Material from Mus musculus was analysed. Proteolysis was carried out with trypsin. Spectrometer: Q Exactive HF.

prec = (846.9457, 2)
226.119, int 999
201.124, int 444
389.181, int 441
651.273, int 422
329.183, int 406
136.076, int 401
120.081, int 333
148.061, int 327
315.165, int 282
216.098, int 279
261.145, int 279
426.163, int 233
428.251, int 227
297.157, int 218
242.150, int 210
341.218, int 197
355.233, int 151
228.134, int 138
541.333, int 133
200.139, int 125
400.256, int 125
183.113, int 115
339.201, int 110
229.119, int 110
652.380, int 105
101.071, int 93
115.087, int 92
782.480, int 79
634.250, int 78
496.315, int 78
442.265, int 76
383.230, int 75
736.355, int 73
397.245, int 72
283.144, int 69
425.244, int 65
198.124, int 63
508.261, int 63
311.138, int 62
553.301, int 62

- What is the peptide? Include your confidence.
  1) VTNLLQLPQYFDLE | 99%

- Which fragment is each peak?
  101.071 immonium Q, 120.081 immonium F, 136.076 immonium Y, 148.061 y(1)+, 183.113 b(2)-H2O+, 201.124 b(2)+, 261.145 y(2)+, 297.157 b(3)-H2O+, 315.165 b(3)+, 329.183 internal TNL, 339.201 internal QLP, 341.218 internal NLL, 355.233 internal LLQ, 389.181 internal PQY, 400.256 a(4)+, 426.163 internal YFD, 428.251 b(4)+, 442.265 internal TNLL, 541.333 b(5)+, 651.273 internal PQYFD, 782.480 b(7)+

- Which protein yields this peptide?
  Cohesin subunit SA-2 (Stag2, O35638), residues 585 to 598.

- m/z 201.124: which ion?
  At m/z 201.124: b(2)+, corresponding to the first 2 residues (VT), charge 1+.